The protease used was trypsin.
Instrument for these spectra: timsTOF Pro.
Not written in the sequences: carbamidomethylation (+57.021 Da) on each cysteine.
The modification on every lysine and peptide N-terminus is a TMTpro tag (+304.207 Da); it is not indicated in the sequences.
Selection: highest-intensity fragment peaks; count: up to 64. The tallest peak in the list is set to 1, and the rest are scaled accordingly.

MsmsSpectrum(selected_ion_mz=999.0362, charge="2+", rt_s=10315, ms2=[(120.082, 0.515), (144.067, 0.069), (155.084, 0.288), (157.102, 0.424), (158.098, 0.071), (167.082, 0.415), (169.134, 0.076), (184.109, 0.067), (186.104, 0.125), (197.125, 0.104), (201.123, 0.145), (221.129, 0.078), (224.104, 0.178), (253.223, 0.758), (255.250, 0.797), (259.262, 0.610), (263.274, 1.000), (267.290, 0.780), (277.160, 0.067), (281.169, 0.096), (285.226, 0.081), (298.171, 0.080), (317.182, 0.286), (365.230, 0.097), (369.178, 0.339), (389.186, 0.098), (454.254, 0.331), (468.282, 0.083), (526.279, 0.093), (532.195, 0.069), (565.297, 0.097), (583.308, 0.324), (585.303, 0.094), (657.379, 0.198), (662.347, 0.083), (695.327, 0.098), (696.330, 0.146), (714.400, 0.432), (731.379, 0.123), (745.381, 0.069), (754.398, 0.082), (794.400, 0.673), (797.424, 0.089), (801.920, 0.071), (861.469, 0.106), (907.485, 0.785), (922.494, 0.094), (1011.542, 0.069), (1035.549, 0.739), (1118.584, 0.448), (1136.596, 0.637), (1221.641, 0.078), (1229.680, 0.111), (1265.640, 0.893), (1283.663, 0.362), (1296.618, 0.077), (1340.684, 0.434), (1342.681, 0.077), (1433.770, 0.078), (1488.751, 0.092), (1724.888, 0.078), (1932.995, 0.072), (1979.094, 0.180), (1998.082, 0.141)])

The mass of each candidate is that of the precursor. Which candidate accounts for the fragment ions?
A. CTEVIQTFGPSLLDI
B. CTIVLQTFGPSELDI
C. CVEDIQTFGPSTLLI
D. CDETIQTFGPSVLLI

Answer: A
Ion types: b and y; matched: 10 for A, 0 for B, 1 for C and 0 for D.

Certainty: 0.99
Annotated peaks: b8-H2O 1265.640, b5 907.485, b6 1035.549, b4 794.400, b7 1136.596, F immonium 120.082, b7-H2O 1118.584, b9 1340.684, y7 714.400, b8 1283.663, y6 657.379, y8 861.469, b3 695.327